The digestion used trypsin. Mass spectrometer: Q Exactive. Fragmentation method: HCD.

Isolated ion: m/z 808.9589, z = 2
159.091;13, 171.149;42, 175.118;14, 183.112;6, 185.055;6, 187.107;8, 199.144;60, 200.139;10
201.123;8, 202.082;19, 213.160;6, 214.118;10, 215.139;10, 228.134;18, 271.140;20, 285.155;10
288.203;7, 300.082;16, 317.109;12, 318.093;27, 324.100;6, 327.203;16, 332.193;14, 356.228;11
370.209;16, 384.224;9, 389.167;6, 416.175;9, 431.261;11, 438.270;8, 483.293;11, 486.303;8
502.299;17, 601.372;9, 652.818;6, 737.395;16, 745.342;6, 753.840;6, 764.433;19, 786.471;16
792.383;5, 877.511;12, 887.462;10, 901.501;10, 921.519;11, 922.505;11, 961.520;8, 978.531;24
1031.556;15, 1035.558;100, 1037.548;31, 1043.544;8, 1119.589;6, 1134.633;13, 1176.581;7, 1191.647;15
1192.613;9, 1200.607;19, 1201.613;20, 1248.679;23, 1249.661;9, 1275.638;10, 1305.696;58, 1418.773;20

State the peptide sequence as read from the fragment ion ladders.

Precursor (2+) at m/z 808.9589: neutral mass 1615.903 Da.

y series, reading in from the C-terminus, initial value water plus a proton (19.018):
y1 175.118: +156.100 = R
y2 288.203: +113.085 = L/I
y? 737.395: +449.192 = residues not identified by this step
y? 921.519: +184.124 = a gap that fits A + L/I (order open)
y? 978.531: +57.012 = G
y? 1035.558: +57.027 = G
y? 1134.633: +99.075 = V
y? 1191.647: +57.014 = G
y? 1248.679: +57.032 = G
y? 1305.696: +57.017 = G
y? 1418.773: +113.077 = L/I
Between the last y ion and the whole peptide (MH+): 198.14 = perhaps V + V

The b series goes from the N-terminus, and its starting value is a proton (1.007):
b2 199.144: +198.137 = perhaps V + V
b? 483.293: +284.149 = a gap that fits Q + R (order open)

Sequence with mass gaps: [198.137 Da]LGGGVGG[184.124 Da][449.192 Da]LR. L = Leu or Ile.

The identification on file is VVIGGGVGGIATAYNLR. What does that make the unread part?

Gap 198.137 -> VV (198.137)
Gap 184.124 -> IA (184.121)
Gap 449.192 -> TAYN (449.191)
Total: 1615.905 Da calculated, 1615.903 Da from the precursor.

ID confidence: 99%
Labelled peaks: 171.15: a2; 175.12: y1; 199.14: b2; 200.14: internal-NL-CO; 213.16: internal-VI; 214.12: internal-GGV; 228.13: internal-NL; 271.14: internal-GGGV; 285.16: internal-IGGG; 288.20: y2; 327.20: internal-VIGG; 483.29: b6; 737.40: y6; 921.52: y8; 961.52: y9-NH3; 978.53: y9; 1035.56: y10; 1134.63: y11; 1191.65: y12; 1248.68: y13; 1305.70: y14; 1418.77: y15